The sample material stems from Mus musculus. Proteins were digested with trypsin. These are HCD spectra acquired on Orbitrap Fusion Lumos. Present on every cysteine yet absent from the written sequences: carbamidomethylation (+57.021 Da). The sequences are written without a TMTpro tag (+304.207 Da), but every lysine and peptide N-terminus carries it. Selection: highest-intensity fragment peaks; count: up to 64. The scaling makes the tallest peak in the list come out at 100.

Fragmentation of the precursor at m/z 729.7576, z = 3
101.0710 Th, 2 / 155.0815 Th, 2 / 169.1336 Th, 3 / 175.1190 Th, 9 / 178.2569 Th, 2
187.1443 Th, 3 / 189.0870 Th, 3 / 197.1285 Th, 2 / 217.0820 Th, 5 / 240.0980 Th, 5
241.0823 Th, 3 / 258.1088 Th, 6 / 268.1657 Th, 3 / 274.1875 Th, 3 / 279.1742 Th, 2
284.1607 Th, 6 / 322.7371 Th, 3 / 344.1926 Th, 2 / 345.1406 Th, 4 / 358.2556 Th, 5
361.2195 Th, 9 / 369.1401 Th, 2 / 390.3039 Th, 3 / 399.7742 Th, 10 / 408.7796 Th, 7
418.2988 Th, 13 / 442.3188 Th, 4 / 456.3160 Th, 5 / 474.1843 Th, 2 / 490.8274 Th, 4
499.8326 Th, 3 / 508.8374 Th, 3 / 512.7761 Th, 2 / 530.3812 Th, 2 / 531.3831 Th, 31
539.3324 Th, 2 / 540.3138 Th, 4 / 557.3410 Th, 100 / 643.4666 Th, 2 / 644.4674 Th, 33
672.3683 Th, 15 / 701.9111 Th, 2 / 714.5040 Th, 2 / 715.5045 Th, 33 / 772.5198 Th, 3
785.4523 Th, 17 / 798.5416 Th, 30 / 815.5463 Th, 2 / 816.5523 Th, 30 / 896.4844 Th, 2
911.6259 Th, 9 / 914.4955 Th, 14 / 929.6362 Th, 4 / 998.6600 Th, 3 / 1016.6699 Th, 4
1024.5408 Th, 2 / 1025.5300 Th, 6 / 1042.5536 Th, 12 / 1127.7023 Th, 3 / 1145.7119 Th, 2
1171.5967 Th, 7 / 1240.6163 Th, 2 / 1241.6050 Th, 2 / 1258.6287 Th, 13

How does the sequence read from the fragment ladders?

The 3+ precursor ion, m/z 729.7576, has neutral mass 2186.251 Da.

In the y series, reading runs from the C-terminus and begins at water plus a proton (19.018):
y1 175.1190: +156.1012 = R
y2 274.1875: +99.0685 = V
y3 361.2195: +87.0320 = S
y5 557.3410: +196.1215 = a mass that would fit P + V
y6 672.3683: +115.0273 = D
y7 785.4523: +113.0840 = L/I
y8 914.4955: +129.0432 = E
y9 1042.5536: +128.0581 = Q
y10 1171.5967: +129.0431 = E
y11 1258.6287: +87.0320 = S
Mass difference, last y ion to MH+: 928.63 = an unread stretch

b series, reading in from the N-terminus, initial value a proton (1.007):
b1 418.2988: +417.2915 = L/I with the terminal +304.21
b2 531.3831: +113.0843 = L/I
b3 644.4674: +113.0843 = L/I
b4 715.5045: +71.0371 = A
b5 816.5523: +101.0478 = T
b6 929.6362: +113.0839 = L/I
b7 1016.6699: +87.0337 = S
b8 1145.7119: +129.0420 = E

So far the sequence reads LLLATLSEQELD[196.1215]SVR, with masses in place of the unread parts. Mass does not tell L from I, so L stands for either.

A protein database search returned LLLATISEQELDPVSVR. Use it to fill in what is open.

The gap of 196.1215 is PV, calculated 196.121.
Its calculated mass is 2186.248 Da, and the precursor gives 2186.251.

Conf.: high
Annotated peaks: {"557.3410": "y5+", "644.4674": "b3+", "715.5045": "b4+", "531.3831": "b2+", "798.5416": "b5-H2O+", "816.5523": "b5+", "785.4523": "y7+", "672.3683": "y6+", "914.4955": "y8+", "1258.6287": "y11+", "418.2988": "b1+", "1042.5536": "y9+", "175.1190": "y1+", "911.6259": "b6-H2O+", "361.2195": "y3+", "1171.5967": "y10+", "258.1088": "internal-EQ", "284.1607": "internal-PVS", "1025.5300": "y9-NH3+", "240.0980": "internal-EQ-H2O", "217.0820": "internal-SE", "1016.6699": "b7+", "929.6362": "b6+", "540.3138": "y5-NH3+", "345.1406": "internal-SEQ", "998.6600": "b7-H2O+", "189.0870": "internal-SE-CO", "274.1875": "y2+", "1127.7023": "b8-H2O+", "390.3039": "a1+", "169.1336": "internal-PV-CO", "512.7761": "y9-H2O++", "539.3324": "y5-H2O+", "344.1926": "y3-NH3+", "1241.6050": "y11-NH3+", "101.0710": "imm. Q", "197.1285": "internal-PV", "1024.5408": "y9-H2O+", "279.1742": "y5++", "474.1843": "internal-SEQE", "1145.7119": "b8+", "1240.6163": "y11-H2O+", "896.4844": "y8-H2O+"}